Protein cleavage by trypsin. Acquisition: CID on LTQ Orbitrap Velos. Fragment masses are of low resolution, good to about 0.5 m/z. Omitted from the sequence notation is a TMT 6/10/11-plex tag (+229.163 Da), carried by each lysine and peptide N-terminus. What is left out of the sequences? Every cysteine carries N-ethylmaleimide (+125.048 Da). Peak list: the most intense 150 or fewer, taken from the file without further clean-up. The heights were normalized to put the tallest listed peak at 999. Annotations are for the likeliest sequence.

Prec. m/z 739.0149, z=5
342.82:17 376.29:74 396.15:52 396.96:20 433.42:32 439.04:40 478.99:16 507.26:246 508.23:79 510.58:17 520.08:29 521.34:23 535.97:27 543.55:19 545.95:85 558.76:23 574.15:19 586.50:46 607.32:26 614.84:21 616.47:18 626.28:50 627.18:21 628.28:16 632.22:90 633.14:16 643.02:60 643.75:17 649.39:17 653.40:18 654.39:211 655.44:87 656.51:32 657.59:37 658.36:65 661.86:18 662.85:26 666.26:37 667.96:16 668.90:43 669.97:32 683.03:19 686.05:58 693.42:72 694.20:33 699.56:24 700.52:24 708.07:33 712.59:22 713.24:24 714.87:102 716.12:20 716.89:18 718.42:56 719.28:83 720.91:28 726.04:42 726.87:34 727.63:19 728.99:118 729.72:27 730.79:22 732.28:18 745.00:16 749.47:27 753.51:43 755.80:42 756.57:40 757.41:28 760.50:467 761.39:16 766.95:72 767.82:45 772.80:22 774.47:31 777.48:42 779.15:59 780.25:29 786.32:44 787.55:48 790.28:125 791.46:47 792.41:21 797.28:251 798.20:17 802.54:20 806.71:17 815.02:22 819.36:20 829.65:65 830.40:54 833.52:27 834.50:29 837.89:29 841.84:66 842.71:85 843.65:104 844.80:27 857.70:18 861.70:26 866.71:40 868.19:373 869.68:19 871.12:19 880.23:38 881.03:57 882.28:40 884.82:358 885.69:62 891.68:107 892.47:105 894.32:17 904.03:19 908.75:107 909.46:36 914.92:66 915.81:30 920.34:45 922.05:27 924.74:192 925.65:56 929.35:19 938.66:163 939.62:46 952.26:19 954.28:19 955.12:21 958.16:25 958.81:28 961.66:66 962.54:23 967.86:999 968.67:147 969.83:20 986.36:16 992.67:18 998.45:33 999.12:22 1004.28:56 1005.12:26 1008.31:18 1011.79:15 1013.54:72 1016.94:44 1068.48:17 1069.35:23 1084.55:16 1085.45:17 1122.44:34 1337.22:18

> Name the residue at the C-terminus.
Lysine [K].

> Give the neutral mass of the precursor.
3690.038 Da, obtained as 5 × (m/z − 1.00728).

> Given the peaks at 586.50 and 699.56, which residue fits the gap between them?
The spacing of 113.06 matches leucine or isoleucine (L/I), whose residue mass is 113.08.

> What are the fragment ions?
376.29 y1 +K, 507.26 y2 +M, 654.39 y3 +F, 545.95 y7 2+, 938.66 y12 2+, 586.50 b4, 699.56 b5 +I, 714.87 b10 2+, 908.75 b13 2+ +EQM, 868.19 b18 3+, 891.68 b19 3+ +A, 924.74 b20 3+ +V, 967.86 b21 3+ +E, 508.23 y2 isotope, 655.44 y3 isotope

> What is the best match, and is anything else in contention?
VGTVIGSNKLEQMPSKEDAVEHFMK [99%]

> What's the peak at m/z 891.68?
That's b19 3+ at m/z 891.68, in other words the first 19 residues (VGTVIGSNKLEQMPSKEDA), charge 3+.

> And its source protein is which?
Poly [ADP-ribose] polymerase (Parp1, Q921K2), residues 592 to 616.

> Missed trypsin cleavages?
Missed sites: 2, after K9 and K16.